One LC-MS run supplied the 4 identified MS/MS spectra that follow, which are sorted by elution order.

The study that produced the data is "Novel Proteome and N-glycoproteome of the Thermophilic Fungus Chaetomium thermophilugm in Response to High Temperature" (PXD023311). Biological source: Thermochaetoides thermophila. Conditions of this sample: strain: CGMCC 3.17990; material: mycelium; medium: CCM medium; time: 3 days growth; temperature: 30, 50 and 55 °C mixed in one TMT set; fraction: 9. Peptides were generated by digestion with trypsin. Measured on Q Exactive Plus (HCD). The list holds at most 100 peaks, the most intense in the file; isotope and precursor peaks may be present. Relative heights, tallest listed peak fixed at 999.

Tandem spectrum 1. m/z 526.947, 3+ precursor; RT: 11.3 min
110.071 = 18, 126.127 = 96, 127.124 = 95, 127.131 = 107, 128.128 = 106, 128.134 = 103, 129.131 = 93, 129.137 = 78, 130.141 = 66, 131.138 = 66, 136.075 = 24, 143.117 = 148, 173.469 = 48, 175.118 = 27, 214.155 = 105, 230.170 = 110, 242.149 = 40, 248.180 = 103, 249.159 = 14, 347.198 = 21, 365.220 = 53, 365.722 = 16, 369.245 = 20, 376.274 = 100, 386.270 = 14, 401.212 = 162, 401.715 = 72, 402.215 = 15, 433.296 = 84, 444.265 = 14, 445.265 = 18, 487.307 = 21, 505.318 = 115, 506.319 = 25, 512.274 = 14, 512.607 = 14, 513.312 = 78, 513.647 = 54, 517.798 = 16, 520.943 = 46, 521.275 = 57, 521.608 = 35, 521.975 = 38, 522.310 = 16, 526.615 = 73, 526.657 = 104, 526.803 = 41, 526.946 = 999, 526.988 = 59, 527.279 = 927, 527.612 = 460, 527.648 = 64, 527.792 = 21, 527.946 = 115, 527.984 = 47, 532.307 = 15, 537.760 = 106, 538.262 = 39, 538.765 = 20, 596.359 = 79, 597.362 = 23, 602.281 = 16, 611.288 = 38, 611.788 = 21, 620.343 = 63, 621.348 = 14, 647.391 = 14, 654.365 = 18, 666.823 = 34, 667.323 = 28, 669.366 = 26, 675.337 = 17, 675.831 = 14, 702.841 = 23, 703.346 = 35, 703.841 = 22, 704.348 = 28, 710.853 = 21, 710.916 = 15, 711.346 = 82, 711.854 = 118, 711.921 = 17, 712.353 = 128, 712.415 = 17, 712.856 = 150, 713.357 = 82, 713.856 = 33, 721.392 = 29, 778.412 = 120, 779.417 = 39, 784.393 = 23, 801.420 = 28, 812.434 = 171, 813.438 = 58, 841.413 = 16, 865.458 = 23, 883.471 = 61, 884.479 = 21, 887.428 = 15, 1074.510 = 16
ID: [+229.1629]-RWNN[+0.9840]GTDEK[+229.1629] - very high, 99%
Theoretical neutral mass: 1577.8204 Da | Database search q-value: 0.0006 | Protein: ATP synthase subunit alpha (CTHT_0073120, G0SHR7) | Species: Chaetomium thermophilum
Assigned peaks: y1 376.274 | y2 505.318 | y3 620.343 | y4 721.392 | y5 778.412 | b1 386.270 | b4 801.420 | b4++ 401.212 | b7 1074.510 | b7++ 537.760 | b8++ 602.281 | y2-H2O 487.307 | b3-NH3 669.366 | b4-NH3 784.393 | b5-NH3 841.413 | precursor-H2O+++ 520.943 | precursor-NH3+++ 521.275 | precursor+++ 526.946 | intact tag 230.170 | tag reporter 126.127 | tag reporter 127.124 | tag reporter 127.131 | tag reporter 128.128 | tag reporter 128.134 | tag reporter 129.131 | tag reporter 129.137 | tag reporter 130.141 | tag reporter 131.138 | b4++ 13C 401.715 | b4++ 13C2 402.215 | y2 13C 506.319 | precursor-NH3+++ 13C 521.608 | precursor+++ 13C 527.279 | precursor+++ 13C2 527.612 | precursor+++ 13C3 527.946 | b7++ 13C 538.262 | b7++ 13C2 538.765 | y3 13C 621.348 | y5 13C 779.417

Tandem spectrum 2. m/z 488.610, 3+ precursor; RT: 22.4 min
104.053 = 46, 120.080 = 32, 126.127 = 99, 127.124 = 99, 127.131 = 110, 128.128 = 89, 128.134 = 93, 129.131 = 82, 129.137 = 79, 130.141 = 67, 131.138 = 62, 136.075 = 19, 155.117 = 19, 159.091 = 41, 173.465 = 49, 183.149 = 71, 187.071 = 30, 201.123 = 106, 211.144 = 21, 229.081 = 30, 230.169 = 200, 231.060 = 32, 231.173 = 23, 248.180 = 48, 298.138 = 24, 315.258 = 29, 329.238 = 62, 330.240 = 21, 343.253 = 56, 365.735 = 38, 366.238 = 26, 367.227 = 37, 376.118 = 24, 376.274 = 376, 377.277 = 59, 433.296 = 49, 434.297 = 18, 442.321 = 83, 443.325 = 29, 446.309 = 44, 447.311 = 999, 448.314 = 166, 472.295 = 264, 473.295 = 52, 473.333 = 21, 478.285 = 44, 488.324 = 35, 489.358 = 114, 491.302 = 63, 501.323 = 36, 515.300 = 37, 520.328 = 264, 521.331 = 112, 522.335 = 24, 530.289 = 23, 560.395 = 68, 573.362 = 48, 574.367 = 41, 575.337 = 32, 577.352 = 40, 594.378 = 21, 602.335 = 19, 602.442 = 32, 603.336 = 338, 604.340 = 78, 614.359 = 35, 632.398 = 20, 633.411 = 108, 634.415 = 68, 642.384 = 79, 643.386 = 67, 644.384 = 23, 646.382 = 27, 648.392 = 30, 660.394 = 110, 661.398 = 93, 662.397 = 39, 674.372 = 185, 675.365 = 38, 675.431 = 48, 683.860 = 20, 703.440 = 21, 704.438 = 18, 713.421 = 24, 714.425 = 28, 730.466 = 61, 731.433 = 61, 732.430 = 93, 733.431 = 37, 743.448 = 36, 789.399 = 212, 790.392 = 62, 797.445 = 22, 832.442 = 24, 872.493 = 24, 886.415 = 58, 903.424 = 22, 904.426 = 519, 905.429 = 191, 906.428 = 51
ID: [+229.1629]-IEMADN[+0.9840]LAK[+229.1629] - very high, 99%
Theoretical neutral mass: 1462.8107 Da | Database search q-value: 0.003 | Protein: Mitochondrial outer membrane protein porin (CTHT_0063120, G0SEB1) | Species: Chaetomium thermophilum
Assigned peaks: y1 376.274 | y2 447.311 | y3 560.395 | b1 343.253 | b2 472.295 | b3 603.336 | b4 674.372 | b5 789.399 | b6 904.426 | b6-H2O 886.415 | a1 315.258 | a3 575.337 | a4 646.382 | AD internal 187.071 | DN[+0.9840] internal 231.060 | Imm-M 104.053 | intact tag 230.169 | tag reporter 126.127 | tag reporter 127.124 | tag reporter 127.131 | tag reporter 128.128 | tag reporter 128.134 | tag reporter 129.131 | tag reporter 129.137 | tag reporter 130.141 | tag reporter 131.138 | intact tag 13C 231.173 | y1 13C 377.277 | y2 13C 448.314 | b2 13C 473.295 | b3 13C 604.340 | b6 13C 905.429 | b6 13C2 906.428

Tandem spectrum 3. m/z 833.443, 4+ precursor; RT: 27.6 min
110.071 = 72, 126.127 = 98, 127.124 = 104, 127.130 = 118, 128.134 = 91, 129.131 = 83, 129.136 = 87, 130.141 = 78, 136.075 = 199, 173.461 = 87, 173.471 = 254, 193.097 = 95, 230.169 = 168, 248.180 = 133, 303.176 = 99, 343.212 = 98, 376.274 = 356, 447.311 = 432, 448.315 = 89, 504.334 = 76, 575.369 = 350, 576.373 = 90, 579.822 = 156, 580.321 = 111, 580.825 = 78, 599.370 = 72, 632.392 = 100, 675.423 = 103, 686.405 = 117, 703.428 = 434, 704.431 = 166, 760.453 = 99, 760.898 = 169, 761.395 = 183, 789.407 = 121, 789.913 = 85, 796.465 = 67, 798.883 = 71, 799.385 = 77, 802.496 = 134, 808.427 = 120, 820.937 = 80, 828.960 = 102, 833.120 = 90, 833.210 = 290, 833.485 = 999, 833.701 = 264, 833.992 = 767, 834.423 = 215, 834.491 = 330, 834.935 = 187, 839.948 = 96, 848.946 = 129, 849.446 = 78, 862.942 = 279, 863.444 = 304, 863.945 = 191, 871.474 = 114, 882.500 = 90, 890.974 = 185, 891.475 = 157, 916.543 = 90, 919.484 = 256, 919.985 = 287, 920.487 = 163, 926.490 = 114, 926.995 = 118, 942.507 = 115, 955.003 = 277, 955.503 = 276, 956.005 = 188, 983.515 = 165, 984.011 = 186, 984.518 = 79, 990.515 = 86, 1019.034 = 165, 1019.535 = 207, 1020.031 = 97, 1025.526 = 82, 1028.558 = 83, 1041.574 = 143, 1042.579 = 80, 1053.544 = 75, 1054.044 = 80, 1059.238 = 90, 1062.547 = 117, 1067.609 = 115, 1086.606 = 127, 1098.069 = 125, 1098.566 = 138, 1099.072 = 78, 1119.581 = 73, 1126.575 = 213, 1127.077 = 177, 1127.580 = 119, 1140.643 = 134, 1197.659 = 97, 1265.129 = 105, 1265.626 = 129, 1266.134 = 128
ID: [+229.1629]-GPTASLDAVVGH[+57.0215]EGFLAGASAGYNVQQAK[+229.1629] - high, 85%
Theoretical neutral mass: 3329.7410 Da | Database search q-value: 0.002 | Protein: Mitochondrial outer membrane protein porin (CTHT_0063120, G0SEB1) | Species: Chaetomium thermophilum
Assigned peaks: y1 376.274 | y2 447.311 | y3 575.369 | y4 703.428 | y5 802.496 | y6 916.543 | b7 871.474 | b8 942.507 | b9 1041.574 | b10 1140.643 | b11 1197.659 | b13++ 760.898 | b14++ 789.407 | b15++ 862.942 | b16++ 919.484 | b17++ 955.003 | b18++ 983.515 | b19++ 1019.034 | b20++ 1062.547 | b21++ 1098.069 | b22++ 1126.575 | b24++ 1265.129 | y4-NH3 686.405 | b20-H2O++ 1053.544 | Imm-H 110.071 | Imm-Y 136.075 | intact tag 230.169 | tag reporter 126.127 | tag reporter 127.124 | tag reporter 127.130 | tag reporter 128.134 | tag reporter 129.131 | tag reporter 129.136 | tag reporter 130.141 | y2 13C 448.315 | y3 13C 576.373 | y4 13C 704.431 | b13++ 13C 761.395 | b14++ 13C 789.913 | b15++ 13C 863.444 | b15++ 13C2 863.945 | b16++ 13C 919.985 | b16++ 13C2 920.487 | b17++ 13C 955.503 | b17++ 13C2 956.005 | b18++ 13C 984.011 | b18++ 13C2 984.518 | b19++ 13C 1019.535 | b19++ 13C2 1020.031 | b9 13C 1042.579 | b20-H2O++ 13C 1054.044 | b21++ 13C 1098.566 | b21++ 13C2 1099.072 | b22++ 13C 1127.077 | b22++ 13C2 1127.580 | b24++ 13C 1265.626 | b24++ 13C2 1266.134

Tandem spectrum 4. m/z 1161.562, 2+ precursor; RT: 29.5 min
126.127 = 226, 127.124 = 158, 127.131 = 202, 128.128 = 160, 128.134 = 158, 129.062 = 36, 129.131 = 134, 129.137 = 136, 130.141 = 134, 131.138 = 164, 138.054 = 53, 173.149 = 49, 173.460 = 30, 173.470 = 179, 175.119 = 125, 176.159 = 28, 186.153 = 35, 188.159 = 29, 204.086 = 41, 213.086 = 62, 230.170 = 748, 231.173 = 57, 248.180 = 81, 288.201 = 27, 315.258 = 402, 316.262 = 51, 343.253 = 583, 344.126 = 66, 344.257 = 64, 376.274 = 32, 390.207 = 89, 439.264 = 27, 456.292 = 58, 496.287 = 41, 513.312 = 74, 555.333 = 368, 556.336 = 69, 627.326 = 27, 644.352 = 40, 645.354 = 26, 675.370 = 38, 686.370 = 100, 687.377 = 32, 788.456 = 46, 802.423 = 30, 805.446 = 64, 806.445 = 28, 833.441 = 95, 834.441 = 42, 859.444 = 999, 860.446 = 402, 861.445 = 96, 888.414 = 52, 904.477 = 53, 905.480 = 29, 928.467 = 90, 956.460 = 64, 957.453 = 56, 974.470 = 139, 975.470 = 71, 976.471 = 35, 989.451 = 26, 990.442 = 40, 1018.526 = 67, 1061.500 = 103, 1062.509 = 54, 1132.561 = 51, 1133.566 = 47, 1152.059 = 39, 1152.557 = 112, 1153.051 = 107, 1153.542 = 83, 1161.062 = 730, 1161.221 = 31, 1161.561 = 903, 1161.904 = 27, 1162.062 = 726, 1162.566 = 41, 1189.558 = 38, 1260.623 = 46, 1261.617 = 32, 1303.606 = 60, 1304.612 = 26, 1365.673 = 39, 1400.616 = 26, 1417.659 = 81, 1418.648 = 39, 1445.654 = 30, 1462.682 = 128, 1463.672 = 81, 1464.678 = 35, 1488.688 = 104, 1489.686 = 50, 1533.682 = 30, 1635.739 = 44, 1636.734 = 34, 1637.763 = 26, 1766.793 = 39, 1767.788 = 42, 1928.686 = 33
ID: [+229.1629]-LPDMFANNQSN[+0.9840]GSAMGPALR selected as M+1 - high, 90%
Theoretical neutral mass: 2320.1143 Da | Protein: Protein transport protein SEC24 (CTHT_0048450, G0SB06) | Species: Chaetomium thermophilum
Assigned peaks: y1 175.119 | y2 288.201 | y4 456.292 | y5 513.312 | y6 644.352 | y8 802.423 | y9 859.444 | y10 974.470 | y11 1061.500 | y12 1189.558 | y13 1303.606 | y14 1417.659 | y15 1488.688 | y16 1635.739 | y17 1766.793 | b1 343.253 | b3 555.333 | b4 686.370 | b5 833.441 | b6 904.477 | b7 1018.526 | b8 1132.561 | b9 1260.623 | b11 1462.682 | y4-NH3 439.264 | y5-NH3 496.287 | y6-NH3 627.326 | y10-H2O 956.460 | y14-NH3 1400.616 | b11-NH3 1445.654 | a1 315.258 | a5 805.446 | precursor-H2O++ 1152.059 | precursor-NH3++ 1152.557 | precursor++ 1161.062 | PD internal 213.086 | PDM internal 344.126 | intact tag 230.170 | tag reporter 126.127 | tag reporter 127.124 | tag reporter 127.131 | tag reporter 128.128 | tag reporter 128.134 | tag reporter 129.131 | tag reporter 129.137 | tag reporter 130.141 | tag reporter 131.138 | intact tag 13C 231.173 | a1 13C 316.262 | b1 13C 344.257 | b3 13C 556.336 | y6 13C 645.354 | b4 13C 687.377 | a5 13C 806.445 | b5 13C 834.441 | y9 13C 860.446 | y9 13C2 861.445 | b6 13C 905.480 | y10 13C 975.470 | y10 13C2 976.471 | y11 13C 1062.509 | b8 13C 1133.566 | precursor-NH3++ 13C 1153.051 | precursor++ 13C 1161.561 | precursor++ 13C2 1162.062 | precursor++ 13C3 1162.566 | b9 13C 1261.617 | y13 13C 1304.612 | y15 13C 1489.686 | y16 13C 1636.734 | y17 13C 1767.788